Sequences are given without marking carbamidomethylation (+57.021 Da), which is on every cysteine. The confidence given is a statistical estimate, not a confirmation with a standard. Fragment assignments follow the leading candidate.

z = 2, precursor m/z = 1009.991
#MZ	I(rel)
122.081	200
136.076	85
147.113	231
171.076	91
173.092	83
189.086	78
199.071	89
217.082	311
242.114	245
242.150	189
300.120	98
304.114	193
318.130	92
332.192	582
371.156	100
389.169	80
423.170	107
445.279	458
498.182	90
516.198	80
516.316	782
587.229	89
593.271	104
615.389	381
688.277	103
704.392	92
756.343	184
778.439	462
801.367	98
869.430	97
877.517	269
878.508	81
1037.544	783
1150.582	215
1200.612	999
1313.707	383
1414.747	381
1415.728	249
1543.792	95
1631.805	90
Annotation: y1 +K (147.11); y3 +GQ (332.19); y4 +I (445.28); y5 +A (516.32); y6 +V (615.39); y7 +Y (778.44); y8 +V (877.52); y9 +C (1037.54); y10 +Y (1200.61); y11 +L (1313.71); y12 +T (1414.75); y13 +E (1543.79); b2 +AT (173.09); b4 +SE (389.17); b3-18 (242.11); b4-18 (371.16); b6-18 (587.23); b7-18 (688.28); b8-18 (801.37); internal-TS-18 (171.08); internal-TS (189.09); internal-SE-18 (199.07); internal-SE (217.08); internal-AIG (242.15); internal-TSE-18 (300.12); internal-SES (304.11); internal-TSE (318.13); internal-YCV (423.17); imm(Y) (136.08)
Proposed sequence: ATSESETLYCVYVAIGQK - 0.99
Theoretical neutral mass: 2017.9667 Da; Explained intensity: 84%; Measured neutral mass: 2017.967 Da

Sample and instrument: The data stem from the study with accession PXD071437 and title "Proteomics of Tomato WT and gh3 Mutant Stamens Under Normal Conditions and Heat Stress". Species sampled: Solanum lycopersicum. Conditions of this sample: strain: Micro-Tom; material: stamens from 10 mm floral buds. Digest: trypsin. The instrument used was Q Exactive.